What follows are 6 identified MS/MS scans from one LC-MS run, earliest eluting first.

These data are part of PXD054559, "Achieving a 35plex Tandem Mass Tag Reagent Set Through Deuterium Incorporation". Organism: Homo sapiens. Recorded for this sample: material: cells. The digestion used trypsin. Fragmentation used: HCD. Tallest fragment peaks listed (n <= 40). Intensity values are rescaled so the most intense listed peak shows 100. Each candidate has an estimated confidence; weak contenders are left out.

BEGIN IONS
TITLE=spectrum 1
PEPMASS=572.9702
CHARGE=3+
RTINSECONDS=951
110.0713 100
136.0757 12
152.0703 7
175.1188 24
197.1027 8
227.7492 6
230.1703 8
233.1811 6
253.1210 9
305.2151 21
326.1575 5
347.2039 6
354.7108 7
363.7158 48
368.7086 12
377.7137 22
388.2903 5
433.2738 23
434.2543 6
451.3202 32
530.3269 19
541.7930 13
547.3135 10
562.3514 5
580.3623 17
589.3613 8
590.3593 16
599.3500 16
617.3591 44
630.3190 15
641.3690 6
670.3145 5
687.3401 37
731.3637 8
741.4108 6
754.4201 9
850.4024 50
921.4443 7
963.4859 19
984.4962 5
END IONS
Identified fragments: 175.1188 -> y1 +R | 347.2039 -> y3 +TA | 630.3190 -> y6 +PGE | 687.3401 -> y7 +G | 850.4024 -> y8 +Y | 963.4859 -> y9 +L | 530.3269 -> b2 +(+304.21)-PQ | 617.3591 -> b3 +S | 754.4201 -> b4 +H | 377.7137 -> b4 2+ | 434.2543 -> b5 2+ +L | 670.3145 -> y7-NH3 | 599.3500 -> b3-H2O | 368.7086 -> b4-H2O 2+ | 589.3613 -> a3 | 110.0713 -> immonium H | 136.0757 -> immonium Y | 305.2151 -> intact tag
First choice: (+304.21)-PQSHLYGPGETAR [very high]
Chemical formula: C69[13C]7H118N20[15N]2O23; Error: -1.6 ppm; Share of listed intensity explained: 62%; Backbone bonds with an ion: 8 of 12; Taxon: Homo sapiens

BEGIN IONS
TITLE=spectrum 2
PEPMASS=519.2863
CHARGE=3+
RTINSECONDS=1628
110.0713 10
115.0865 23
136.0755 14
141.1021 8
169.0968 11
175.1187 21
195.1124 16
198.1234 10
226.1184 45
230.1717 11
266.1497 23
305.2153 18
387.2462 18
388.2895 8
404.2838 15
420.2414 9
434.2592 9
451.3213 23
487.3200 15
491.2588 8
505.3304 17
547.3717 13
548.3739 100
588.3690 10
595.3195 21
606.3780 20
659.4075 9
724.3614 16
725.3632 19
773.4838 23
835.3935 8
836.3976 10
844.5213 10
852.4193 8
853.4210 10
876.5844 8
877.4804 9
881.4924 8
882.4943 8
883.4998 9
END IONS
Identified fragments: 175.1187 -> y1 +R | 595.3195 -> y5 | 724.3614 -> y6 +E | 852.4193 -> y7 +Q | 404.2838 -> b1 +(+304.21)-V | 505.3304 -> b2 +T | 606.3780 -> b3 +T | 835.3935 -> y7-NH3 | 487.3200 -> b2-H2O | 588.3690 -> b3-H2O | 136.0755 -> immonium Y | 305.2153 -> intact tag | 725.3632 -> y6 M+1 | 836.3976 -> y7-NH3 M+1 | 853.4210 -> y7 M+1
First choice: (+304.21)-VTTPQEGYISR selected as M+1 [very high]
Chemical formula: C62[13C]7H112N16[15N]2O22; Share of listed intensity explained: 34%; Backbone bonds with an ion: 7 of 10; Taxon: Homo sapiens

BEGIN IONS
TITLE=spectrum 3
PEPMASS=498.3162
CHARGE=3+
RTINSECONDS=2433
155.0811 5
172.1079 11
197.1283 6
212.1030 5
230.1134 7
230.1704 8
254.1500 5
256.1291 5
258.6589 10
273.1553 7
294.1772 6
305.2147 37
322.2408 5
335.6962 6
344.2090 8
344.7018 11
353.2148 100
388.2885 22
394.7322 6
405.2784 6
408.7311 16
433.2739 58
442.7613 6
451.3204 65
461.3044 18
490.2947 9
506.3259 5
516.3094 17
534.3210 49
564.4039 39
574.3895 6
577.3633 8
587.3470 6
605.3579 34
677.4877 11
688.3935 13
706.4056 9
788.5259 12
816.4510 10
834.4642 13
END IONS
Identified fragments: 451.3204 -> y1 +K(+304.21) | 564.4039 -> y2 +L | 677.4877 -> y3 +L | 433.2739 -> b1 +(+304.21)-Q | 534.3210 -> b2 +T | 605.3579 -> b3 +A | 688.3935 -> b4 +T(-18.01) | 816.4510 -> b5 +Q | 788.5259 -> y4-NH3 | 516.3094 -> b2-H2O | 587.3470 -> b3-H2O | 405.2784 -> a1 | 506.3259 -> a2 | 577.3633 -> a3 | 155.0811 -> internal AT(-18.01) | 212.1030 -> internal T(-18.01)Q | 256.1291 -> internal TAT(-18.01) | 305.2147 -> intact tag
First choice: (+304.21)-QTAT(-18.01)QLLK(+304.21) [high]
Chemical formula: C55[13C]14H119N13[15N]4O18; Error: -0.2 ppm; Share of listed intensity explained: 57%; Backbone bonds with an ion: 7 of 7; Taxon: Homo sapiens

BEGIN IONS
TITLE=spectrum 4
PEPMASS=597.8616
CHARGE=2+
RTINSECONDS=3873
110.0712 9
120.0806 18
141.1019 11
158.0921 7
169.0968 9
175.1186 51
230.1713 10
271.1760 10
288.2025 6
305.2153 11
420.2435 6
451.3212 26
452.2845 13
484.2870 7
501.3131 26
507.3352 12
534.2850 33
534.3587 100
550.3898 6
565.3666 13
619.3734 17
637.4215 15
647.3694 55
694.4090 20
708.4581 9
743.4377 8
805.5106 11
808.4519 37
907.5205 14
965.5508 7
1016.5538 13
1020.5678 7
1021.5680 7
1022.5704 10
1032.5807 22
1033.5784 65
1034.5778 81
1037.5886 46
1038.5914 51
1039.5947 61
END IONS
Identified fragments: 175.1186 -> y1 +R | 288.2025 -> y2 +I | 501.3131 -> y4 +NV | 743.4377 -> y6 +LE | 452.2845 -> b1 +(+304.21)-F | 565.3666 -> b2 +L | 694.4090 -> b3 +E | 808.4519 -> b4 +N | 907.5205 -> b5 +V | 158.0921 -> y1-NH3 | 271.1760 -> y2-NH3 | 484.2870 -> y4-NH3 | 120.0806 -> immonium F | 305.2153 -> intact tag
First choice: (+304.21)-FLENVIR [very high]
Chemical formula: C49[13C]7H92N12[15N]2O14; Error: -0.5 ppm; Share of listed intensity explained: 26%; Backbone bonds with an ion: 6 of 6; Taxon: Homo sapiens

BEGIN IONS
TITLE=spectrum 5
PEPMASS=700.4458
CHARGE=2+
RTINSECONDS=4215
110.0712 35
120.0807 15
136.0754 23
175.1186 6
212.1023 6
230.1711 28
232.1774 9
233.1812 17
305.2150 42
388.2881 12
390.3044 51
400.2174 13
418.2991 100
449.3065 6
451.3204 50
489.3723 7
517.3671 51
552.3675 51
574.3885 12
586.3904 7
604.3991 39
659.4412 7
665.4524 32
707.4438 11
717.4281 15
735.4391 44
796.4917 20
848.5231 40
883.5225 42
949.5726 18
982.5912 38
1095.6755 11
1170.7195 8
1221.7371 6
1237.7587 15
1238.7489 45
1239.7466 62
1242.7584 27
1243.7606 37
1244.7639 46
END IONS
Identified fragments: 451.3204 -> y1 +K(+304.21) | 552.3675 -> y2 +T | 665.4524 -> y3 +L | 796.4917 -> y4 +M | 883.5225 -> y5 +S | 982.5912 -> y6 +V | 418.2991 -> b1 +(+304.21)-I | 517.3671 -> b2 +V | 604.3991 -> b3 +S | 735.4391 -> b4 +M | 848.5231 -> b5 +L | 949.5726 -> b6 +T | 586.3904 -> b3-H2O | 717.4281 -> b4-H2O | 390.3044 -> a1 | 489.3723 -> a2 | 707.4438 -> a4 | 305.2150 -> intact tag
First choice: (+304.21)-IVSMLTK(+304.21) [very high]
Chemical formula: C51[13C]14H116N10[15N]4O16S; Error: +0.4 ppm; Share of listed intensity explained: 60%; Backbone bonds with an ion: 6 of 6; Taxon: Homo sapiens

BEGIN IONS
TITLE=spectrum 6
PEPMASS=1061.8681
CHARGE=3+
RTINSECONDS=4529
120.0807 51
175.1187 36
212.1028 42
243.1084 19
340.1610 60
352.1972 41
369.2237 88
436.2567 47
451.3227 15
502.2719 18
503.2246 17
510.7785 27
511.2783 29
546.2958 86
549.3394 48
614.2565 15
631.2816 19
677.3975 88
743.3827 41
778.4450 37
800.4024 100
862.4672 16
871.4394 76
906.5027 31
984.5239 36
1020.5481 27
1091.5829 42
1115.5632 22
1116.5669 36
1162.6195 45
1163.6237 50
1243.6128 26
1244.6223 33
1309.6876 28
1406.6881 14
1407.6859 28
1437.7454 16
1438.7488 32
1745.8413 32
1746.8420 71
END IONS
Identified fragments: 175.1187 -> y1 +R | 369.2237 -> y3 +PP | 743.3827 -> y7 | 800.4024 -> y8 +G | 871.4394 -> y9 +A | 984.5239 -> y10 +L | 1115.5632 -> y11 +M | 1243.6128 -> y12 +Q | 1406.6881 -> y13 +Y | 1745.8413 -> y16 +PNQ | 436.2567 -> b1 +(+304.21)-M | 549.3394 -> b2 +L | 677.3975 -> b3 +Q | 778.4450 -> b4 +T | 906.5027 -> b5 +Q | 1020.5481 -> b6 +N | 1091.5829 -> b7 +A | 1162.6195 -> b8 +A | 1309.6876 -> b9 +F | 1437.7454 -> b10 +Q | 352.1972 -> y3-NH3 | 212.1028 -> internal PN | 243.1084 -> internal QN | 340.1610 -> internal QPN | 503.2246 -> internal PNQY | 631.2816 -> internal PNQYQ | 120.0807 -> immonium F | 1116.5669 -> y11 M+1 | 1163.6237 -> b8 M+1 | 1244.6223 -> y12 M+1 | 1407.6859 -> y13 M+1 | 1438.7488 -> b10 M+1 | 1746.8420 -> y16 M+1
First choice: (+304.21)-MLQTQNAAFQPNQYQMLAGPGGYPPR selected as M+1 [very high]
Chemical formula: C135[13C]7H217N37[15N]2O40S2; Share of listed intensity explained: 87%; Backbone bonds with an ion: 19 of 25; Taxon: Homo sapiens